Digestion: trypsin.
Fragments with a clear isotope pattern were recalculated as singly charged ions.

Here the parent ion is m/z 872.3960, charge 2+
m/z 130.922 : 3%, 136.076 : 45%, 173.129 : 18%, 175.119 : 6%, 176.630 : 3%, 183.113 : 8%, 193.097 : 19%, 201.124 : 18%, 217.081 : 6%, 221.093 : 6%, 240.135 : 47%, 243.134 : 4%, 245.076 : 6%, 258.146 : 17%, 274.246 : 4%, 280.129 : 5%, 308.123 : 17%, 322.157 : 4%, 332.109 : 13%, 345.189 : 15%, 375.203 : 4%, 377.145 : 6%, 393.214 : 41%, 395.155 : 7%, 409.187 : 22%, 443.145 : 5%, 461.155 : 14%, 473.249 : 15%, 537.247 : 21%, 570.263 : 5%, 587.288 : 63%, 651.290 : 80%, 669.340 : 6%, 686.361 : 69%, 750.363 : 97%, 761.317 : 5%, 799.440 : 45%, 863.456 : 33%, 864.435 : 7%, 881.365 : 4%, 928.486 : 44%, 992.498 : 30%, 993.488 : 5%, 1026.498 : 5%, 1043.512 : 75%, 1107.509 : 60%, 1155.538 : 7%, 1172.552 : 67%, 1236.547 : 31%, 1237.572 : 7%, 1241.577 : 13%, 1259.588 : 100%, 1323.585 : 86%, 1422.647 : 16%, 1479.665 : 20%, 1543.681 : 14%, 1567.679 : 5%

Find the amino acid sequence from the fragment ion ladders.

The precursor ion (m/z 872.3960, charge 2+) has a neutral mass of 1742.777 Da.

We read the y series from the C-terminus, starting from water plus a proton (19.018):
y1 175.119: +156.101 = R
y2 322.157: +147.038 = M(+15.99)
y3 409.187: +87.030 = S
y4 537.247: +128.060 = Q
y5 651.290: +114.043 = N
y6 750.363: +99.073 = V
y7 863.456: +113.093 = L/I
y8 992.498: +129.042 = E
y9 1107.509: +115.011 = D
y10 1236.547: +129.038 = E
y11 1323.585: +87.038 = S
y13 1543.681: +220.096 = maybe G + Y; order not shown
Step from the last y ion to MH+: 200.10 = maybe L/I + S, or T + V; order not shown

Reading the b ions from the N-terminus, with a proton (1.007) as the start:
b2 201.124: +200.117 = maybe L/I + S, or T + V; order not shown
b3 258.146: +57.022 = G
b(n) 881.365: +623.219 = a stretch of undetermined residues
b(n) 1422.647: +541.282 = a stretch of undetermined residues
The gap from the last b ion to the whole peptide (MH+, less water) is 303.13, which corresponds to maybe M(+15.99) + R; order not shown

b 258.146 plus y 1323.585 differs from the neutral mass plus two protons by 163.06 = Y

Result: <gap 200.117>GYSEDELVNQSM[Oxidation]R, incomplete where a mass is shown. Read L as L or I.

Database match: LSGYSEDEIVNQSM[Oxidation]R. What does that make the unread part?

- LS: calculated 200.116, observed 200.117
Its calculated mass is 1742.778 Da, and the precursor gives 1742.777.

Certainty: 0.99
What each peak is: imm Y at 136.076; a2 at 173.129; y1 at 175.119; b2-H2O at 183.113; GY-CO internal at 193.097; b2 at 201.124; SE internal at 217.081; GY internal at 221.093; b3-H2O at 240.135; EI internal at 243.134; ED internal at 245.076; b3 at 258.146; SGY internal at 308.123; y2 at 322.157; SED internal at 332.109; y3-CH4SO at 345.189; SGYS internal at 395.155; y3 at 409.187; SEDE internal at 461.155; y4-CH4SO at 473.249; y4 at 537.247; y5-CH4SO at 587.288; y5 at 651.290; y6-CH4SO at 686.361; y6 at 750.363; y7-CH4SO at 799.440; y7 at 863.456; b8 at 881.365; y8-CH4SO at 928.486; y8 at 992.498; y9-CH4SO at 1043.512; y9 at 1107.509; y10-CH4SO at 1172.552; y10 at 1236.547; y11-CH4SO at 1259.588; y11 at 1323.585; b13 at 1422.647; y13 at 1543.681